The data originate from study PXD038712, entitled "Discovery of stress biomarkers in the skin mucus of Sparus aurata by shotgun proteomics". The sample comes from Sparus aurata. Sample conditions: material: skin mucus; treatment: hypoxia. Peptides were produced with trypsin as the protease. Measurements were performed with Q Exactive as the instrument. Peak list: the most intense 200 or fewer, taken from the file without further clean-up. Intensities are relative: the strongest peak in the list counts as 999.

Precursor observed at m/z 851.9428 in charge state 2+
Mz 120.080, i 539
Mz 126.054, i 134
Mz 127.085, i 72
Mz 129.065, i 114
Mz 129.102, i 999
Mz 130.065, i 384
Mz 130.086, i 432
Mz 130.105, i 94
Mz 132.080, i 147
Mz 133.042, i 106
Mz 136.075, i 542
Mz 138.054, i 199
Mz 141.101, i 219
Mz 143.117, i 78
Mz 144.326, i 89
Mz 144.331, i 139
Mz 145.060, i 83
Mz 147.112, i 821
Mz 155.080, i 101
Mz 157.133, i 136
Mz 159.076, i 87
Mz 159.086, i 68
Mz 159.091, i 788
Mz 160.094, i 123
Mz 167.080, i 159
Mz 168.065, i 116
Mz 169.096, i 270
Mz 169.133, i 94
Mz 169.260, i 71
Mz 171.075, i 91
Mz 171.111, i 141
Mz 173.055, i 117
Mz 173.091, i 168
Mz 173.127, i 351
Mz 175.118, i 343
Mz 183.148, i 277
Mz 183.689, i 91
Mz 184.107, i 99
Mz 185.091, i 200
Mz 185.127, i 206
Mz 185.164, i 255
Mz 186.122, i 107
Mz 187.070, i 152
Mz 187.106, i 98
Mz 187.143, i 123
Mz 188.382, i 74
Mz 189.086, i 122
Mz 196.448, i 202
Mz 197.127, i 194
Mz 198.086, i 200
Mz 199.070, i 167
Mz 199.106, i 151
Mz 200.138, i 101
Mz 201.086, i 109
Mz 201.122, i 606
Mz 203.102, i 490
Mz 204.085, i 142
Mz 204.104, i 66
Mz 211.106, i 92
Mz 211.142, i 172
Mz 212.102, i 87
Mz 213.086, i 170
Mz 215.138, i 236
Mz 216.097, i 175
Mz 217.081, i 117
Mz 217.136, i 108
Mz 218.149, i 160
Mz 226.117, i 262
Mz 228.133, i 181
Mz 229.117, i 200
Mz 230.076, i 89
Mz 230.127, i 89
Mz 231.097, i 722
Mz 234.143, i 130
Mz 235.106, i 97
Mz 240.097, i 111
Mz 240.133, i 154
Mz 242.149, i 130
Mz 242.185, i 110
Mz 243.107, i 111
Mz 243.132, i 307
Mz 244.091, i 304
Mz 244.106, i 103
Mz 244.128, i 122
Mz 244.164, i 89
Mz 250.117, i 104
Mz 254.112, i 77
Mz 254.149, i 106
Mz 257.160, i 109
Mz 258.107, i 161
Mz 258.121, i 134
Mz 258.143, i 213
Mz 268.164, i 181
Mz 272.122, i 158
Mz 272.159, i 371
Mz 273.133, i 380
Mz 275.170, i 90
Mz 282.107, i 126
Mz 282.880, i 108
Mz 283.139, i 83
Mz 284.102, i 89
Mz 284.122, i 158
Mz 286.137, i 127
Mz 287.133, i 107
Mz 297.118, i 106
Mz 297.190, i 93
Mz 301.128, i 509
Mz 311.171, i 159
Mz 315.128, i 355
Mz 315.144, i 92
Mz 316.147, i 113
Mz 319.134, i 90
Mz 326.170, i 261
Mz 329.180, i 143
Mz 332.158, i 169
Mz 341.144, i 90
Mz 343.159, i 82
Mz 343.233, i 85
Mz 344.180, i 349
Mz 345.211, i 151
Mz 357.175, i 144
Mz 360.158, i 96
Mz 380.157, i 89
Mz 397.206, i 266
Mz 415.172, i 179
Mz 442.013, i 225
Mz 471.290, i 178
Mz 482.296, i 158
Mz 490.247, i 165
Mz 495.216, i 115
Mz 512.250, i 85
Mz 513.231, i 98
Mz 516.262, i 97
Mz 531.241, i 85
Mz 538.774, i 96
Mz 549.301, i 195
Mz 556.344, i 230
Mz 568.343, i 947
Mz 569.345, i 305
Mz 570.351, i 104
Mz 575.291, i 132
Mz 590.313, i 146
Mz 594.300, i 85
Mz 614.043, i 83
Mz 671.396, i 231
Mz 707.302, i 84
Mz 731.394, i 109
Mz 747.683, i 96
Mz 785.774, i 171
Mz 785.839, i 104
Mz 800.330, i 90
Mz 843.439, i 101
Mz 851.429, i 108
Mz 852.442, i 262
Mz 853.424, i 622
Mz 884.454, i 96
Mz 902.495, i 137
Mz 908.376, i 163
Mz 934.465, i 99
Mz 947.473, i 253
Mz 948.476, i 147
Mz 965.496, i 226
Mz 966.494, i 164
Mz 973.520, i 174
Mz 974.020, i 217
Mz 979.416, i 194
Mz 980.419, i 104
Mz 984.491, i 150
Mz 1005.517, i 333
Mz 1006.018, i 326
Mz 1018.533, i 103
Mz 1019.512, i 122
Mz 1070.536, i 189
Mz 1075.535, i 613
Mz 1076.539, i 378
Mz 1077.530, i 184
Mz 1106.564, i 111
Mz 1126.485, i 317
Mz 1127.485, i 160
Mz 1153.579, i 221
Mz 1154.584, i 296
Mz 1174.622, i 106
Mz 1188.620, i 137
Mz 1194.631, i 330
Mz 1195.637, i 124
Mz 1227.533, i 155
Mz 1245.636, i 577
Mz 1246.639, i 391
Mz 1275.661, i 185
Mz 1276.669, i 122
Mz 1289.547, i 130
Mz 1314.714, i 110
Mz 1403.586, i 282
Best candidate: SLAWGLGATQQDQLSK
Conf.: confident
Modifications: none; Chemical formula: C74H119N21O25; Calculated mass: 1701.8686 Da; Bond coverage: 9 of 15; From protein: Solute carrier family 3 member 2a (LOC115589768, A0A671YZB2); Position in protein: 420-435
Peak identities:
147.112 y1
234.143 y2
590.313 y5
947.473 y8
1075.535 y10
1188.620 y11
1245.636 y12
201.122 b2
272.159 b3
129.102 y1-H2O
130.086 y1-NH3
254.149 b3-H2O
173.127 a2
244.164 a3
159.091 Imm-W
130.105 y1-H2O 13C
160.094 Imm-W 13C
948.476 y8 13C
1076.539 y10 13C
1246.639 y12 13C